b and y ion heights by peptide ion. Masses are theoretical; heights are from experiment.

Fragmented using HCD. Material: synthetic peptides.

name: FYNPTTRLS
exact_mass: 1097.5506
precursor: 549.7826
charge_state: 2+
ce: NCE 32
x: [311.139, 337.695, 394.717, 425.182, 476.283, 577.330, 674.383, 788.426, 951.489]
I: [24, 16, 5, 8, 4, 6, 100, 67, 8]
annotation: ["b2", "y6++", "y7++", "b3", "y4", "y5", "y6", "y7", "y8"]

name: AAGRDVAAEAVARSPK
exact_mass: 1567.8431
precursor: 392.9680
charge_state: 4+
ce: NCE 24
x: [143.081, 147.113, 236.119, 244.166, 279.672, 285.653, 321.172, 329.206, 331.198, 364.724, 421.212, 429.246, 464.764, 471.231, 476.264, 487.299, 499.943, 500.283, 549.817, 558.336, 570.299, 641.337, 657.404, 712.374, 728.441, 841.416, 857.484]
I: [11, 1, 3, 3, 2, 4, 3, 5, 2, 18, 3, 18, 32, 6, 100, 3, 100, 77, 1, 22, 23, 12, 13, 2, 14, 4, 3]
annotation: ["b2", "y1", "b5++", "y2", "y5++", "b6++", "b7++", "y6++", "y3", "y7++", "b9++", "y8++", "y9++", "b5", "y14+++", "y4", "y15+++", "y10++", "y11++", "y5", "b6", "b7", "y6", "b8", "y7", "b9", "y8"]

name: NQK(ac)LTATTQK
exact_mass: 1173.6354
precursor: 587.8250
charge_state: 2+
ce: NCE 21
x: [243.109, 275.171, 376.219, 413.214, 466.774, 477.267, 526.298, 530.803, 548.304, 627.346, 649.352, 698.383, 762.436, 799.431, 932.541, 1028.537]
I: [58, 5, 15, 62, 8, 19, 36, 30, 27, 8, 76, 4, 89, 2, 100, 5]
annotation: ["b2", "y2", "y3", "b3", "y8++", "y4", "b4", "y9++", "y5", "b5", "y6", "b6", "y7", "b7", "y8", "b9"]

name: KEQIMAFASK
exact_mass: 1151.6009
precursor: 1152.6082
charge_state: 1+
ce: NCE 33
x: [147.113, 234.145, 258.145, 305.182, 386.203, 452.250, 499.287, 523.287, 630.328, 654.328, 701.365, 767.412, 848.433, 895.471, 919.471, 1006.503, 1024.513]
I: [4, 27, 28, 24, 42, 38, 37, 66, 52, 100, 91, 37, 75, 22, 72, 30, 25]
annotation: ["y1", "y2", "b2", "y3", "b3", "y4", "b4", "y5", "b5", "y6", "b6", "y7", "b7", "y8", "b8", "b9", "y9"]

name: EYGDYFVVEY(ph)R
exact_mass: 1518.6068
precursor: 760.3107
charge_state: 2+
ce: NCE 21
x: [175.119, 293.113, 418.149, 465.162, 547.191, 614.258, 628.225, 646.260, 745.328, 775.293, 874.362, 892.396, 973.430, 1055.460, 1170.487, 1227.508]
I: [5, 17, 20, 14, 61, 5, 15, 100, 76, 13, 24, 82, 11, 28, 7, 47]
annotation: ["y1", "b2", "y2", "b4", "y3", "y9++", "b5", "y4", "y5", "b6", "b7", "y6", "b8", "y7", "y8", "y9"]

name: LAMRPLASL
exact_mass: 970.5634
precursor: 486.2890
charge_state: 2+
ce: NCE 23
x: [132.102, 185.128, 219.134, 290.171, 377.226, 420.742, 472.270, 500.308, 569.323, 656.409, 682.407, 753.444, 787.449, 840.476, 858.487]
I: [68, 39, 77, 8, 11, 56, 16, 12, 4, 10, 25, 100, 79, 87, 38]
annotation: ["y1", "b2", "y2", "y3", "b7++", "b8++", "b4", "y5", "b5", "y6", "b6", "b7", "y7", "b8", "y8"]

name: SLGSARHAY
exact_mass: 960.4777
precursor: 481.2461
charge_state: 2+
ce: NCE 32
x: [182.081, 201.123, 253.118, 258.145, 352.677, 355.191, 381.188, 390.177, 390.709, 437.730, 546.278, 572.315, 617.315, 704.347, 709.374, 761.369, 780.411, 874.453]
I: [6, 14, 4, 2, 2, 6, 10, 4, 3, 8, 3, 5, 7, 11, 7, 100, 1, 2]
annotation: ["y1", "b2", "y2", "b3", "y6++", "b7++", "y7++", "y3", "b8++", "y8++", "y4", "b6", "y5", "y6", "b7", "y7", "b8", "y8"]